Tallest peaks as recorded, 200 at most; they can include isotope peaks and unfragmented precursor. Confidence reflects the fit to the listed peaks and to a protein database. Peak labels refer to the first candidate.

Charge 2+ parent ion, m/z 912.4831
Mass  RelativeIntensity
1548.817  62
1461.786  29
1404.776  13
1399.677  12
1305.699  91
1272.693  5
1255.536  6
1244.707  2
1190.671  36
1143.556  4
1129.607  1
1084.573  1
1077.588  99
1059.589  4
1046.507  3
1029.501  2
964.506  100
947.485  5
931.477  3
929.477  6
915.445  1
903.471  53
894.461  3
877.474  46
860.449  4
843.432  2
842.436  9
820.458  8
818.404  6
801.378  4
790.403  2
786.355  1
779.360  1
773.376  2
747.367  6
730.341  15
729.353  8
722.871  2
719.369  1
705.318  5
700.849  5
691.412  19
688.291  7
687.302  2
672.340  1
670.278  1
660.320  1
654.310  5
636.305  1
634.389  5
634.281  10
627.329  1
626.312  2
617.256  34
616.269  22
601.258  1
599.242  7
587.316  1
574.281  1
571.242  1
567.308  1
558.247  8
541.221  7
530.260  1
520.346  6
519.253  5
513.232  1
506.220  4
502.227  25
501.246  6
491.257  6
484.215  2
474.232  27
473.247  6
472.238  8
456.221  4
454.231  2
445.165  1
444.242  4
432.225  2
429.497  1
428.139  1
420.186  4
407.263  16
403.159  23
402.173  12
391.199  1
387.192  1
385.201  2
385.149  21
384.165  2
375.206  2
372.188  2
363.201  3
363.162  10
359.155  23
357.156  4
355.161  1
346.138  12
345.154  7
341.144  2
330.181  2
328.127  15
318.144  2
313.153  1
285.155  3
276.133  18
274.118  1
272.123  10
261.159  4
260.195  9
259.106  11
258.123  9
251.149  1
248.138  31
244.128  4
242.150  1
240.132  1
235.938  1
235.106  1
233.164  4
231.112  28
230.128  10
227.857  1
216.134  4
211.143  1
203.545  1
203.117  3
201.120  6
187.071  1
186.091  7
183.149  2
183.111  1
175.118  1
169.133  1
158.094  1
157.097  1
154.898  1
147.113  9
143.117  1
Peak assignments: y1 at 147.11, internal GV at 157.10, internal LS-H2O at 183.11, internal GE at 187.07, internal LS at 201.12, internal LF-CO at 233.16, internal FS at 235.11, internal SGV at 244.13, a2 at 248.14, b2-H2O at 258.12, b2-NH3 at 259.11, y2 at 260.20, internal LF at 261.16, internal GVD at 272.12, b2 at 276.13, internal GNL at 285.16, b3-H2O at 345.15, b3-NH3 at 346.14, internal SGVD at 359.16, b3 at 363.16, internal FSGV at 391.20, b4-H2O at 402.17, b4-NH3 at 403.16, y3 at 407.26, b4 at 420.19, internal GNLF at 432.23, a5 at 491.26, b5-H2O at 501.25, b5-NH3 at 502.23, b5 at 519.25, y4 at 520.35, b6-H2O at 616.27, b6-NH3 at 617.26, b6 at 634.28, y5 at 634.39, y6 at 691.41, a7 at 719.37, b7-H2O at 729.35, b7-NH3 at 730.34, b7 at 747.37, y7 at 820.46, b8-H2O at 842.44, b8 at 860.45, y8 at 877.47, parent-H2O(2+) at 903.47, b9-H2O at 929.48, b9 at 947.49, y9 at 964.51, y10 at 1077.59, y11 at 1190.67, y12 at 1305.70, b14-H2O at 1399.68, y13 at 1404.78, y14 at 1461.79, y15 at 1548.82
Likeliest peptide: QFSGVDILSGEGNLFIK
Confidence: near certain, 99%
Modifications: none | Elemental formula: C83H130N20O26 | Bonds covered: 15 of 16 | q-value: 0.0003 | Order taken from the database: Q1-F2

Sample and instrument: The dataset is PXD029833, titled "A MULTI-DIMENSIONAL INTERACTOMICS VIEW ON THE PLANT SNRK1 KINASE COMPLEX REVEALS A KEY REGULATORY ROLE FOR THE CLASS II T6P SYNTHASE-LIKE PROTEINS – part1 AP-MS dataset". Sample source (organism): Arabidopsis thaliana. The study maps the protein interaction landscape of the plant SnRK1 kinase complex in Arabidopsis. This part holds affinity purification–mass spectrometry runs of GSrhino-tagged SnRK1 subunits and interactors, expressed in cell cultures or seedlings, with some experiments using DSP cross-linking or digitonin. The protease here was trypsin.